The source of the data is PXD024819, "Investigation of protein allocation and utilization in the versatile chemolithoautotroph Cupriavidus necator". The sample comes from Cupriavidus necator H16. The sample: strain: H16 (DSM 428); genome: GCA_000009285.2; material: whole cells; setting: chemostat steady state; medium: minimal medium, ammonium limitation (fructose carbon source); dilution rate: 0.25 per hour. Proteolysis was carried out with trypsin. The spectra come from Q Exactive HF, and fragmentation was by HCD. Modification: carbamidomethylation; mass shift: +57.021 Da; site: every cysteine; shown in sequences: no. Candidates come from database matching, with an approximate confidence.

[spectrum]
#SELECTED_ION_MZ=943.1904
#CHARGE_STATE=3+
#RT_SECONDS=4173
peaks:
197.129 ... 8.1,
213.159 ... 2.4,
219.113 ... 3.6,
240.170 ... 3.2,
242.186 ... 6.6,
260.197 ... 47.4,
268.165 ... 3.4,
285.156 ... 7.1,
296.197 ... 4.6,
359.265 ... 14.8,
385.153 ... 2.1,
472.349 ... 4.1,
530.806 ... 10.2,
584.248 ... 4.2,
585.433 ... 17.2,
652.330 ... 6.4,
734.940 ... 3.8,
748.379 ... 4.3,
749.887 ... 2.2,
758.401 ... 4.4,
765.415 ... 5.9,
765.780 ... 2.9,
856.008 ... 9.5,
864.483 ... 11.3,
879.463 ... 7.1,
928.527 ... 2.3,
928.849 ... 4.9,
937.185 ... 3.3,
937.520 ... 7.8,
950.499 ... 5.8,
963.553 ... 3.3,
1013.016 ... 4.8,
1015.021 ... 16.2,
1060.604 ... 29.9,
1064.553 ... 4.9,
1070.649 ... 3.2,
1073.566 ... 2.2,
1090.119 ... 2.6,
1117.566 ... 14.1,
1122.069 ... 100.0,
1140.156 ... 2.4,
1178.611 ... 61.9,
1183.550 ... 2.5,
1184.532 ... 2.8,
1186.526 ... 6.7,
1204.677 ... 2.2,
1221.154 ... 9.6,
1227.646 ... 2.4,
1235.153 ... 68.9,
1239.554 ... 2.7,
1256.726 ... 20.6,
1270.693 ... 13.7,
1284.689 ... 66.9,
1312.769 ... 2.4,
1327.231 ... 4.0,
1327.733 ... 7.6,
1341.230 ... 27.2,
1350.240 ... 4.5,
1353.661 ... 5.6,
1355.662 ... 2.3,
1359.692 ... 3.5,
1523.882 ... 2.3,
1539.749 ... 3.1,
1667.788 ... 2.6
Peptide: AFNAEVTLRDIERLEAAEVDLLVLK (confident)
Chemical formula: C126H211N33O40
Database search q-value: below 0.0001
Protein's organism: Cupriavidus necator
Precursor neutral mass: 2826.549 Da
Fragment ions: internal LV (213.159), b2 (219.113), y2-H2O (242.186), y2 (260.197), y3 (359.265), y4 (472.349), y5 (585.433), y13(2+) (734.940), b13-NH3(2+) (749.887), b13(2+) (758.401), y15(2+) (856.008), b15(2+) (879.463), p-H2O(3+) (937.185), p-NH3(3+) (937.520), b17(2+) (950.499), b18(2+) (1015.021), b19(2+) (1064.553), y10 (1070.649), y19-NH3(2+) (1090.119), b10 (1117.566), b20(2+) (1122.069), b21(2+) (1178.611), b22(2+) (1235.153), b23(2+) (1284.689), y12 (1312.769), b24(2+) (1341.230), b12 (1359.692)